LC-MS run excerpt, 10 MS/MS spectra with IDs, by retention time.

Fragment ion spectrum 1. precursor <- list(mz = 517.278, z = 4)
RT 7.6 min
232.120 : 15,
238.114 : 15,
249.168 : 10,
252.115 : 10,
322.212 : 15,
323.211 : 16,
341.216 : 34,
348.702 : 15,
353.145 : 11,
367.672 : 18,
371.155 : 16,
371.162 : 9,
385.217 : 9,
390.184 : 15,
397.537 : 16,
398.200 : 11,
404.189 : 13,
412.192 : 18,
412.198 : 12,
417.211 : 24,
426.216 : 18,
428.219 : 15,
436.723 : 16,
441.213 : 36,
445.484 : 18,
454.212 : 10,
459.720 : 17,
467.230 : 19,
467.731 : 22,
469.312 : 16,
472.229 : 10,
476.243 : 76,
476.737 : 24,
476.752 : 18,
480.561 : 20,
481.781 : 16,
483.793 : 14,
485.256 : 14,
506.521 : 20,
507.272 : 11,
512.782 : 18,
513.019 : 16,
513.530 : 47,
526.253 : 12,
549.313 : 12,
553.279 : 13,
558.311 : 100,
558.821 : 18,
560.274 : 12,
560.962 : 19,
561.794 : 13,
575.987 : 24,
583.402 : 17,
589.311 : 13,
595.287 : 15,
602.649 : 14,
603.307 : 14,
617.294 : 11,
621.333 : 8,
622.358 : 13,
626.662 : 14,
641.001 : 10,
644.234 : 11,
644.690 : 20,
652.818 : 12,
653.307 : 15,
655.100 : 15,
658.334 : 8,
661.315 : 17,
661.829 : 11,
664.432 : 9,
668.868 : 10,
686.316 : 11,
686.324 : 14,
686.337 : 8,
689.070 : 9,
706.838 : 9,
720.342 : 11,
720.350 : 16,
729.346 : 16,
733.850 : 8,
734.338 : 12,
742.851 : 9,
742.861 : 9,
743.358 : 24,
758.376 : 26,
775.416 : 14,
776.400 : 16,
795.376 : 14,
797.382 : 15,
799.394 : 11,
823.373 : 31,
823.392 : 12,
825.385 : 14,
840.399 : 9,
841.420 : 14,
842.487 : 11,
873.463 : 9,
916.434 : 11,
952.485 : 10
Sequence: TQREGNHKPGTDYLKPPK, very strong, 99%
Peak labels: {"341.216": "y3", "371.155": "internal-PGTD", "412.192": "b7^2", "441.213": "b12^3", "467.230": "b8-18^2", "467.731": "b8-17^2", "469.312": "y4", "476.243": "b8^2", "512.782": "precursor-18^4", "513.019": "precursor-17^4", "549.313": "y10-18^2", "553.279": "b10^2", "558.311": "y10^2", "560.962": "y15^3", "595.287": "b11-17^2", "622.358": "y11^2", "661.315": "b12^2", "686.324": "b6", "733.850": "b13-18^2", "734.338": "b13-17^2", "742.851": "b13^2", "799.394": "b14^2", "823.373": "b7", "842.487": "y7-18"}

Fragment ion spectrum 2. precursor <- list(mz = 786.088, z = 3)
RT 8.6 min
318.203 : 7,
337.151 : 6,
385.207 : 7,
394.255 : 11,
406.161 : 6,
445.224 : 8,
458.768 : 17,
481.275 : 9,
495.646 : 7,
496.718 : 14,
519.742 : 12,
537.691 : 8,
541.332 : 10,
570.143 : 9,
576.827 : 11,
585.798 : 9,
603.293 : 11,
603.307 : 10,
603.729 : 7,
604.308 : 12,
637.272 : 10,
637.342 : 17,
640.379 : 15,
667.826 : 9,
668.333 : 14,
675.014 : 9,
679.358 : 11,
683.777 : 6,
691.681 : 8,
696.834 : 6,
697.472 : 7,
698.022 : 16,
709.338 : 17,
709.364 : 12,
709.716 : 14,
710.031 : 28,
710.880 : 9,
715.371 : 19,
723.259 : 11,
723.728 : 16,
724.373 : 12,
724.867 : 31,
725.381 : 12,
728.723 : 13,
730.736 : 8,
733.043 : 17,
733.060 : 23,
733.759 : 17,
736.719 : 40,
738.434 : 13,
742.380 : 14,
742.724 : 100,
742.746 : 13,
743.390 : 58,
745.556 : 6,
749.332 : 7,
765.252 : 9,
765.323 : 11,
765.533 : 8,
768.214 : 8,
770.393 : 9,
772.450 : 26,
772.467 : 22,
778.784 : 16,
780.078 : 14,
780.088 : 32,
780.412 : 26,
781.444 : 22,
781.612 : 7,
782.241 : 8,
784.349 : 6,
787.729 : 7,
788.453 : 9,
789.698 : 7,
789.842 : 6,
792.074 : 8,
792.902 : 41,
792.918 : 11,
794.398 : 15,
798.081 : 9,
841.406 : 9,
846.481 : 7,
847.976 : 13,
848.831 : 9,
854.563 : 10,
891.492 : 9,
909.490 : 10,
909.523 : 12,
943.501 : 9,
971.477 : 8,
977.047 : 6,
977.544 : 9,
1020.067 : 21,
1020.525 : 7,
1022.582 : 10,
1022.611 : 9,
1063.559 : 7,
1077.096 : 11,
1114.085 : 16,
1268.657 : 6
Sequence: STESEKSAKEKELHPKTQSVL, very strong, 99%
Peak labels: {"318.203": "y3", "603.307": "b11^2", "640.379": "y11^2", "667.826": "b12^2", "715.371": "b13-18^2", "724.373": "b13^2", "749.332": "b7", "772.450": "y7", "780.078": "precursor-18^3", "780.412": "precursor-17^3", "792.902": "b14^2", "847.976": "y15^2", "891.492": "y8-18", "909.523": "y8", "1020.067": "y18^2", "1022.611": "y9", "1063.559": "b19^2"}

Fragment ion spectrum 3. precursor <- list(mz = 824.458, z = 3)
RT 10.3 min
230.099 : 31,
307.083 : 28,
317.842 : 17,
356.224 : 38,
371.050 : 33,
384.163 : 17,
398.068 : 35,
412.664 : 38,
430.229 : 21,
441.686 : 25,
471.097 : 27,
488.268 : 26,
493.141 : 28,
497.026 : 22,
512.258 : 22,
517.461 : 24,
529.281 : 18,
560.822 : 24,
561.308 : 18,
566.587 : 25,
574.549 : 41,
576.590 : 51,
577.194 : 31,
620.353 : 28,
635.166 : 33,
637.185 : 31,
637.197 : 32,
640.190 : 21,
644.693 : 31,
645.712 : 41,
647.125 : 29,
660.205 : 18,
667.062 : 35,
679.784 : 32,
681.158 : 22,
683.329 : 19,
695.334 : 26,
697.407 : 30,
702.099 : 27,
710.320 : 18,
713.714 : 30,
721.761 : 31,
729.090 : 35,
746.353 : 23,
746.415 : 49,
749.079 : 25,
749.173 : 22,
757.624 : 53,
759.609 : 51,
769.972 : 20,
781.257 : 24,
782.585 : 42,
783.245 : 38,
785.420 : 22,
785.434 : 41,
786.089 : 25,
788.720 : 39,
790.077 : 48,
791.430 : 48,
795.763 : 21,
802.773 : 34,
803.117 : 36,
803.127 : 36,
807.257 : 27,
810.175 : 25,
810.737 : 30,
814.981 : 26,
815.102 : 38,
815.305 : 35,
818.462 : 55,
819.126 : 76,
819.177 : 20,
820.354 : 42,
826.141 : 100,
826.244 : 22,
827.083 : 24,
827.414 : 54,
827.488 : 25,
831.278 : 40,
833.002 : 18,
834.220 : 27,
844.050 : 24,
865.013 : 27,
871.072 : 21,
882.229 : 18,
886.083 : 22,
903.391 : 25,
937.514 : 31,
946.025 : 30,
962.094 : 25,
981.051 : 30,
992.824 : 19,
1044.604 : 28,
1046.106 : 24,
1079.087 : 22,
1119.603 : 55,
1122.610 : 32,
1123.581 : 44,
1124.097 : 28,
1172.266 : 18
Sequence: VKQMIKAQKDKEKAVYAKM[+15.9949]FA, strong, 90%
Peak labels: {"356.224": "b3", "384.163": "y3", "512.258": "y4", "746.353": "y6", "791.430": "y20^3", "803.127": "precursor-64^3", "818.462": "precursor-18^3", "1044.604": "b18^2", "1122.610": "y19^2"}

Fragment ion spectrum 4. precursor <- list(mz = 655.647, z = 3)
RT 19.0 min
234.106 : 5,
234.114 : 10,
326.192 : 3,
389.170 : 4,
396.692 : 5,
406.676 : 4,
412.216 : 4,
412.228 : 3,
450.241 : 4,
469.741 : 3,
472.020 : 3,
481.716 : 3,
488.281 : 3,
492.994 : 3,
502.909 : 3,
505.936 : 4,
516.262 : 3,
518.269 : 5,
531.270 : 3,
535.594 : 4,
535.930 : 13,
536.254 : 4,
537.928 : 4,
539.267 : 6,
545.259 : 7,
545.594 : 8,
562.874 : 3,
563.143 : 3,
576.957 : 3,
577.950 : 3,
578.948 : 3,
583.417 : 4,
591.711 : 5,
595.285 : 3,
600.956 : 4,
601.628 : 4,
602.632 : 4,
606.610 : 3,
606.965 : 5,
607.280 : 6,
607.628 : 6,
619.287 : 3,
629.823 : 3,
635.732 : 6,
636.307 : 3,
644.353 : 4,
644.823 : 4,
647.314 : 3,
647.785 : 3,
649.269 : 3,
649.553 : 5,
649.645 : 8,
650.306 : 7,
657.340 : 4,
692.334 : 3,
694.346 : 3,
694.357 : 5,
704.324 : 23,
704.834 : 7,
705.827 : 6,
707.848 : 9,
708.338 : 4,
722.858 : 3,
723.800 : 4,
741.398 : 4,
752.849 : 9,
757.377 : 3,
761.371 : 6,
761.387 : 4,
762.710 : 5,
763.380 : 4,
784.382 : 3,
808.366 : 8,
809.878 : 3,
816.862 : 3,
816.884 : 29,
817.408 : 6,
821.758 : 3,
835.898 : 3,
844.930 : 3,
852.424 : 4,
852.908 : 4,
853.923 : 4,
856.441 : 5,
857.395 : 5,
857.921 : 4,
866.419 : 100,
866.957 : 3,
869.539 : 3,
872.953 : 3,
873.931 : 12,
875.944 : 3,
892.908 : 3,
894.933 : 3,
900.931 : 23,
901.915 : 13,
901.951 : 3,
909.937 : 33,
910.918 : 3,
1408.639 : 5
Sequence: SMGVRLPDNADHNPQVSQ, very strong, 99%
Peak labels: {"234.106": "y2", "396.692": "y7-17^2", "412.216": "internal-PQVS", "531.270": "b5", "644.353": "b6", "647.314": "b12^2", "649.645": "precursor-18^3", "704.324": "b13^2", "741.398": "b7", "752.849": "b14^2", "808.366": "b15-17^2", "816.884": "b15^2", "856.441": "b8", "857.395": "b16-18^2", "866.419": "b16^2", "873.931": "y16^2", "900.931": "b17-18^2", "909.937": "b17^2"}

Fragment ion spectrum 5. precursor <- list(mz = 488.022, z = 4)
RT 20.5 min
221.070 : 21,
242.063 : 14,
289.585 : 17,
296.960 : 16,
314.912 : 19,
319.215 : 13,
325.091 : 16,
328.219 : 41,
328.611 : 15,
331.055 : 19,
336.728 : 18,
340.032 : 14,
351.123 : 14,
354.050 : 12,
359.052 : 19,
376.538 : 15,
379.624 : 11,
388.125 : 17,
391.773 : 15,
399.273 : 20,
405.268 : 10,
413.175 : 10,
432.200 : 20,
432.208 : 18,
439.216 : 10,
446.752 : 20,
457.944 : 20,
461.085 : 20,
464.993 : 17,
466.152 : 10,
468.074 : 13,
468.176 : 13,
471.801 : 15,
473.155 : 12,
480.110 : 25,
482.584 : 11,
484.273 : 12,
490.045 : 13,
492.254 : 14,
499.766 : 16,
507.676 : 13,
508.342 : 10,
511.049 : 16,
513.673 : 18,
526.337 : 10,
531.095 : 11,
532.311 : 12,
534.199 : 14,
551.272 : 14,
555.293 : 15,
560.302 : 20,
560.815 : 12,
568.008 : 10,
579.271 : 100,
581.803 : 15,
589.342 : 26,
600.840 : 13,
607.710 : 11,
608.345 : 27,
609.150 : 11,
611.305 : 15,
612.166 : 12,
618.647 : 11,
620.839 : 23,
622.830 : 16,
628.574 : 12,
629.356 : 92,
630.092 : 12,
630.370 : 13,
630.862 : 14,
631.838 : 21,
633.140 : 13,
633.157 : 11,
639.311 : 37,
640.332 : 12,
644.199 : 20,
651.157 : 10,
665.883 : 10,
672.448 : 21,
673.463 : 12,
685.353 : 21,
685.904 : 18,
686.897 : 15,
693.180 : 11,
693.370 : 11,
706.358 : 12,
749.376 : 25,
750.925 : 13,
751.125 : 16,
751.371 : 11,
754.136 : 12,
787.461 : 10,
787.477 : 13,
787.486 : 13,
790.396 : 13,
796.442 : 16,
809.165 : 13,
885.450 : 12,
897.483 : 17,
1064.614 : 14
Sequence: RSMGFIGHYLDQKRLK, strong, 90%
Peak labels: {"328.219": "y5-17^2", "336.728": "y5^2", "399.273": "y3-17", "432.200": "b4", "532.311": "y8^2", "551.272": "a5", "579.271": "b5", "581.803": "b10^2", "600.840": "y9^2", "620.839": "y10-17^2", "629.356": "y10^2", "639.311": "b11^2", "672.448": "y5", "685.904": "y11^2", "749.376": "b7", "750.925": "y12-17^2", "787.477": "y6"}

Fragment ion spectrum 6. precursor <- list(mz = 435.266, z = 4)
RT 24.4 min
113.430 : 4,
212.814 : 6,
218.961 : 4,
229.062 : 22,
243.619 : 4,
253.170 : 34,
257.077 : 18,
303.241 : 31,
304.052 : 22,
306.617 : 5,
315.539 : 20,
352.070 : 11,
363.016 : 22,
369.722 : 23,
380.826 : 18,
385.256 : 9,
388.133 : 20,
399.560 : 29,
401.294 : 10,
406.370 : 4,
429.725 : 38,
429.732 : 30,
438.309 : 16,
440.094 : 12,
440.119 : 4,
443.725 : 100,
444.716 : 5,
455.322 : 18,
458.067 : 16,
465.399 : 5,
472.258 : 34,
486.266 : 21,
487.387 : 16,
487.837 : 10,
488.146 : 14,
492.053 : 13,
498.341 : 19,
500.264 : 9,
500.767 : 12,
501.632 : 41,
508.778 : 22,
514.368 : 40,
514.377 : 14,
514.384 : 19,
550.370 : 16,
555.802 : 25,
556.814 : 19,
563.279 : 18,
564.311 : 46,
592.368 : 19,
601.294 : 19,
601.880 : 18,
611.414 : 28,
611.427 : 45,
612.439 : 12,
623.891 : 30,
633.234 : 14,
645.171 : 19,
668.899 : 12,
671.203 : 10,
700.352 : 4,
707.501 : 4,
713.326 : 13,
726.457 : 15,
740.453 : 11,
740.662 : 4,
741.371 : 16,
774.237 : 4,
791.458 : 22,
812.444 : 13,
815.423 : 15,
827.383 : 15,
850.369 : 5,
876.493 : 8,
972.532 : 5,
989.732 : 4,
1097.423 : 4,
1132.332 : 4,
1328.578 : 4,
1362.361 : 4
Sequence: RTVDREELKPIRLL, very strong, 99%
Peak labels: {"401.294": "y3", "443.725": "b7^2", "472.258": "b4", "500.264": "b8^2", "514.368": "y4", "555.802": "b9-17^2", "564.311": "b9^2", "611.427": "y5", "791.458": "y13^2"}

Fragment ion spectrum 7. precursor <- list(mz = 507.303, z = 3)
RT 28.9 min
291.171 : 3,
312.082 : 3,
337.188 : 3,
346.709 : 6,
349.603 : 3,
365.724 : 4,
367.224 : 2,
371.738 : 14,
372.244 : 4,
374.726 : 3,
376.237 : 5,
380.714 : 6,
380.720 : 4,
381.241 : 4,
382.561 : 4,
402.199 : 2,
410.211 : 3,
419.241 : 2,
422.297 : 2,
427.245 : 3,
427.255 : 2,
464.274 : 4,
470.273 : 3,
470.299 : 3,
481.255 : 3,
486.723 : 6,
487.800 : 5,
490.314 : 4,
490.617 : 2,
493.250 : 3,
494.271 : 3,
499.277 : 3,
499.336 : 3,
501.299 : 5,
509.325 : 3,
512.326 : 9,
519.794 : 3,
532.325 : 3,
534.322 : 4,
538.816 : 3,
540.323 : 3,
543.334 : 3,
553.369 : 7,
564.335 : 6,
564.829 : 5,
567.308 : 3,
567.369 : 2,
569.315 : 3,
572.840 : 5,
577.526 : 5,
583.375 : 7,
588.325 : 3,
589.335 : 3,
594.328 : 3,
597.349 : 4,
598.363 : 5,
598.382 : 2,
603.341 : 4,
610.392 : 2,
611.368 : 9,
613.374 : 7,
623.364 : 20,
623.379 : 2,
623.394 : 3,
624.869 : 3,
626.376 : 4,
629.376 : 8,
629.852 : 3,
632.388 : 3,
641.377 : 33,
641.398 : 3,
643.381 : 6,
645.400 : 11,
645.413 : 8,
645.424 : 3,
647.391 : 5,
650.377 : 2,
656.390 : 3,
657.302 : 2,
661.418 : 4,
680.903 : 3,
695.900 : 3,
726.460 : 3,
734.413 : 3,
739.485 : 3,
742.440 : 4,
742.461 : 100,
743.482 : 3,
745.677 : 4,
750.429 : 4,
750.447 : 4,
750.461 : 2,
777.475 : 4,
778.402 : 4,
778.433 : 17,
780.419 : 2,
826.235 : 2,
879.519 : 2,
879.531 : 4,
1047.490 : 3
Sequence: NVRGLTHPIRMLL, very strong, 99%
Peak labels: {"371.738": "y6^2", "380.714": "b7-18^2", "410.211": "b4-17", "427.245": "b4", "501.299": "precursor-18^3", "532.325": "y4", "538.816": "y9-17^2", "540.323": "b5", "564.335": "b10-17^2", "572.840": "b10^2", "611.368": "internal-PIRML", "623.364": "b6-18", "629.852": "b11-17^2", "641.377": "b6", "645.413": "y5", "742.461": "y6", "778.433": "b7", "879.519": "y7"}

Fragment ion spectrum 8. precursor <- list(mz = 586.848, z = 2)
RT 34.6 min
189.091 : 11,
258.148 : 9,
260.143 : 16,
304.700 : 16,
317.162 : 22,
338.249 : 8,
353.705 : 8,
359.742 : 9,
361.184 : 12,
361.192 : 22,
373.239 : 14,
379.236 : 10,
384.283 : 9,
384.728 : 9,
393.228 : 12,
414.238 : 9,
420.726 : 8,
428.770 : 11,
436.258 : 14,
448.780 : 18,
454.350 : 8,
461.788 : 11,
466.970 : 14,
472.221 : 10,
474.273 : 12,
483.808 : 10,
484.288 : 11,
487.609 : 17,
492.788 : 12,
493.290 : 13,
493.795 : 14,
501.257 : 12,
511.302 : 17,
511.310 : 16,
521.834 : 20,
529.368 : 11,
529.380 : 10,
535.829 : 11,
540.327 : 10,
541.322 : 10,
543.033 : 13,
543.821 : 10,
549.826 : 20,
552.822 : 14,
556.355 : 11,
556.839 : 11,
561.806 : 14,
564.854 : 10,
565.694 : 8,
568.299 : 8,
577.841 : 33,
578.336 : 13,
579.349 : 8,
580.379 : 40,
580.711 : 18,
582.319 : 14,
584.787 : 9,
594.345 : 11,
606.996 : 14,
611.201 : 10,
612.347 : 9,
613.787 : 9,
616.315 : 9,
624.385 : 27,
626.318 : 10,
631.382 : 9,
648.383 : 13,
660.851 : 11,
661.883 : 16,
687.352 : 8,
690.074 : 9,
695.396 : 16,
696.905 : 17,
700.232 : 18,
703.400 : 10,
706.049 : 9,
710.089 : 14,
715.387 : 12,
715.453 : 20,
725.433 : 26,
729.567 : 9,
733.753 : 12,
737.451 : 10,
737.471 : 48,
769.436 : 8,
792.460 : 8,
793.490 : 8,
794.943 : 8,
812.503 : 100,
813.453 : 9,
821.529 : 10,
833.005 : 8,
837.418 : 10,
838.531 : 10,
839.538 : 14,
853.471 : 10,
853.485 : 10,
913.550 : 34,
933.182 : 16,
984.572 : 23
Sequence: MKTPWKVLLG, very strong, 99%
Peak labels: {"260.143": "b2", "361.192": "b3", "492.788": "b8^2", "493.290": "b8^2 isotope", "493.795": "b8^2 2nd isotope", "511.302": "internal-PWKV", "529.368": "y5", "540.327": "b9-18^2", "577.841": "precursor-18^2", "578.336": "precursor-17^2", "624.385": "internal-PWKVL", "626.318": "b5-18", "715.453": "y6", "737.471": "internal-PWKVLL", "812.503": "y7", "853.471": "b7-18", "913.550": "y8", "984.572": "b8"}

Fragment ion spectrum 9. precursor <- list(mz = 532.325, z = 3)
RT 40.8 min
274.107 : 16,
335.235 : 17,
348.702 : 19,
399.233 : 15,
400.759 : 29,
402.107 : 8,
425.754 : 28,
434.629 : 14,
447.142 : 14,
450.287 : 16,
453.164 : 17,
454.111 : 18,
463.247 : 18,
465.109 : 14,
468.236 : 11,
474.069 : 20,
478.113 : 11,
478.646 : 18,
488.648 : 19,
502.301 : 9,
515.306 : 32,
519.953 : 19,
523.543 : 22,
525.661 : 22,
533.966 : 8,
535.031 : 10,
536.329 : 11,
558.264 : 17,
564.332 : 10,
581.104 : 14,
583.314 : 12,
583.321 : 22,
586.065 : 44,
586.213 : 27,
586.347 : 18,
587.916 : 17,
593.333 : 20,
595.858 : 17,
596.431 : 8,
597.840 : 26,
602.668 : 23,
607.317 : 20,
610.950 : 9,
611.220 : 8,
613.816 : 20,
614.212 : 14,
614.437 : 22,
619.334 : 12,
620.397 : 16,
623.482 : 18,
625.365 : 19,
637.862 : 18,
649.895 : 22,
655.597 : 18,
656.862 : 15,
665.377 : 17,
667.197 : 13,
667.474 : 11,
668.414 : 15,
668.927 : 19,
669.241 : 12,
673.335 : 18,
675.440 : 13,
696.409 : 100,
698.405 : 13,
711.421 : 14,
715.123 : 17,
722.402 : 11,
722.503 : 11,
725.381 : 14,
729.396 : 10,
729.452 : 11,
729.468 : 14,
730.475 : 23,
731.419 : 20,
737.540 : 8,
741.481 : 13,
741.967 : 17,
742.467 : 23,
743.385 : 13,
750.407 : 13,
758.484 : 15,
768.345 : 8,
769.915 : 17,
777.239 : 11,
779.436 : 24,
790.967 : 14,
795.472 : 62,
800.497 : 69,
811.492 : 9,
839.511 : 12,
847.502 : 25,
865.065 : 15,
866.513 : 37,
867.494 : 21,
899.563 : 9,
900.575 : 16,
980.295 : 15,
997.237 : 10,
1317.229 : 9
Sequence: [+42.0106]-AELRALVAVKRVID, strong, 90%
Peak labels: {"348.702": "b6^2", "399.233": "internal-ELR", "400.759": "y7^2", "450.287": "y8^2", "502.301": "y4", "583.321": "b5", "620.397": "y11^2", "668.414": "y12-17^2", "696.409": "b6", "729.468": "y6", "795.472": "b7", "800.497": "y7", "866.513": "b8", "899.563": "y8"}

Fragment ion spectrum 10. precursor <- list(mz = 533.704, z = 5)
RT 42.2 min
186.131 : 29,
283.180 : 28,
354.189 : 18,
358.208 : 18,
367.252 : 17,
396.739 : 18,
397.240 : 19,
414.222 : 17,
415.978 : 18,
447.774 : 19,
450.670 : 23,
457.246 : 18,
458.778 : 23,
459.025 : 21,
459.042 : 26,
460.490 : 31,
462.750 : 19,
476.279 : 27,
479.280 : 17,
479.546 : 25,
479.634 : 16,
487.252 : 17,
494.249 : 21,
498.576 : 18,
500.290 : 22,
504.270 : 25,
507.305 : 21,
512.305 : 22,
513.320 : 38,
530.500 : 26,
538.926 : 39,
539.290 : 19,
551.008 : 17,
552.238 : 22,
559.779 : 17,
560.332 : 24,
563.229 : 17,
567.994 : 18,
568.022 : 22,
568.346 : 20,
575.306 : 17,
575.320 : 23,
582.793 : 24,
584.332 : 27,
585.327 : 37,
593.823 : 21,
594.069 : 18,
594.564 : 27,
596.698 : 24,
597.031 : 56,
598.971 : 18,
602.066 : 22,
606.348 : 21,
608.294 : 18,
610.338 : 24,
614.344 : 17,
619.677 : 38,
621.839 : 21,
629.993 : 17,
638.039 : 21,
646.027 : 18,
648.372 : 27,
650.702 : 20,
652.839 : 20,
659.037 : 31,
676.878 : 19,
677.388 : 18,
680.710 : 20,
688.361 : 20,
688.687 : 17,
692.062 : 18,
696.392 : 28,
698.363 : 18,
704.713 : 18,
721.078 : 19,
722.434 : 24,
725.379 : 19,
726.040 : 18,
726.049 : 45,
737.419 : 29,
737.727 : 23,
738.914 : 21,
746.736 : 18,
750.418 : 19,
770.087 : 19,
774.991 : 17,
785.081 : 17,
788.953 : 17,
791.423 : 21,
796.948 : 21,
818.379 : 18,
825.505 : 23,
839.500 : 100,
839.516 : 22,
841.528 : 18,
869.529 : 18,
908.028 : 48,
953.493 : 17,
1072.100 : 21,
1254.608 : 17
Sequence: LARWGPKMLLLRLEHQFALKED, strong, 90%
Peak labels: {"494.249": "y8^2", "504.270": "y4", "575.306": "y5", "584.332": "b5", "648.372": "b16^3", "721.078": "b18^3", "774.991": "b13^2", "839.500": "b14^2", "908.028": "b15^2", "1072.100": "b18-18^2"}

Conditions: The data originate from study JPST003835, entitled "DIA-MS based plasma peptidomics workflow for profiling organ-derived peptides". This sample is of Mus musculus origin. Experimental condition: material: liver; extract: endogenous peptide extract. Prep note: protease digestion skipped. The measurements were made on timsTOF HT.